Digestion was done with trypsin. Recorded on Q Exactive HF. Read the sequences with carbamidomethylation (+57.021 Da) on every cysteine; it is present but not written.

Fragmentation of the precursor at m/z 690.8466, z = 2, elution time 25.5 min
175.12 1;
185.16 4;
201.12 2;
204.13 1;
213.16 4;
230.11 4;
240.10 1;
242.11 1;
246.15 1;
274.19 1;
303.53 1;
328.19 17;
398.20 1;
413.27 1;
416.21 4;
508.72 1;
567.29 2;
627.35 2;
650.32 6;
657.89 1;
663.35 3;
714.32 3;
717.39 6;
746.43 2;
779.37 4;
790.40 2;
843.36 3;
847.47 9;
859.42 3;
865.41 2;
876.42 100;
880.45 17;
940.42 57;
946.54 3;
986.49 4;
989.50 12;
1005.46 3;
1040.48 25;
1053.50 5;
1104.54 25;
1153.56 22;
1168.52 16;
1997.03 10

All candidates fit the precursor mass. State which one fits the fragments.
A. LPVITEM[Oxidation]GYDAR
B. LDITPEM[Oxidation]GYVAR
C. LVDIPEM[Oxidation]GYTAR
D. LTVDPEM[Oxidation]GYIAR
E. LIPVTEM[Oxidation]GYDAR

C, LVDIPEM[Oxidation]GYTAR.

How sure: 99%
What each peak is: y1 (175.12), a2 (185.16), b2 (213.16), b3 (328.19), y5 (567.29), y6-CH4SO (650.32), y6 (714.32), y7-CH4SO (779.37), y7 (843.36), y8-CH4SO (876.42), y8 (940.42), y9-CH4SO (989.50), y9 (1053.50), y10-CH4SO (1104.54), y10 (1168.52)